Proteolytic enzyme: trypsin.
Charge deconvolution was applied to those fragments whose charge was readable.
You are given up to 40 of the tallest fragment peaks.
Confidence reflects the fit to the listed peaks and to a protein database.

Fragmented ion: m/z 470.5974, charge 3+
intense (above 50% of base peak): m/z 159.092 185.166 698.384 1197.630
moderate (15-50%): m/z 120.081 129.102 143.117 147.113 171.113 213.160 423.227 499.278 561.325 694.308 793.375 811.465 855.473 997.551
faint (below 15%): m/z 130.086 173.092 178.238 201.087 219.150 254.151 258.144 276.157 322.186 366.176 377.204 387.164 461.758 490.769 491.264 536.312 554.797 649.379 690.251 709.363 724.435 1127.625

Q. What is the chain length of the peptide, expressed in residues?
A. 12 residues long.

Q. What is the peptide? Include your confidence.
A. IVAEWLHALTEK
Posterior probability: 0.99
Alternative assignments: none

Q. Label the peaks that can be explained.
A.
147.113 → y1
276.157 → y2
377.204 → y3
561.325 → y5
698.384 → y6
811.465 → y7
997.551 → y8
499.278 → y8^2
1197.630 → y10
213.160 → b2
129.102 → y1-18
130.086 → y1-17
258.144 → y2-18
490.769 → y8-17^2
554.797 → y9-18^2
185.166 → a2
143.117 → int(VA-28)
171.113 → int(VA)
173.092 → int(AE-28)
201.087 → int(AE)
322.186 → int(LHA)
387.164 → int(AEW)
159.092 → Imm-W